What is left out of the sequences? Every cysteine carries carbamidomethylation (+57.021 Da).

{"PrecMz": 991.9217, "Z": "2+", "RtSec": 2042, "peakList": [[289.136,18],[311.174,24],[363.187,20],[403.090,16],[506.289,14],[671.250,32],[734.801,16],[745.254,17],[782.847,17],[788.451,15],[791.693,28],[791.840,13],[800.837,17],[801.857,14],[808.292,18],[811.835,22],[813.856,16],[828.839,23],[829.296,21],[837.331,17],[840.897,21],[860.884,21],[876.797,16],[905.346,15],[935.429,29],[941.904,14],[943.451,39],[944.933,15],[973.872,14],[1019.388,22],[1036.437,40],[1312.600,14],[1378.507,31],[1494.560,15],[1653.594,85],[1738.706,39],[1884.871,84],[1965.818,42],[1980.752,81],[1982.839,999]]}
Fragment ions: 671.250 -> y6, 808.292 -> y7, 905.346 -> y8, 1019.388 -> y9, 1738.706 -> y15, 1312.600 -> b11, 1036.437 -> y10-98
Ranking:
* IMLFTNEDNPHGNDS(+79.97)AK | 0.90
Mods: phosphorylation on S15
Elemental formula: C80H124N23O32PS
Intensity explained: 9%
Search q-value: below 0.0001
Organism: Homo sapiens
Measured neutral mass: 1981.829 Da
Residues the ladder does not order: I1-M2, L3-D8, G12-K17

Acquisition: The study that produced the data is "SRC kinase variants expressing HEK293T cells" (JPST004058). The sample analysed here came from Homo sapiens. Sample conditions: strain: HEK293T; material: cell lysate; extract: TiO2 phosphopeptide enrichment. Peptides were produced with trypsin as the protease.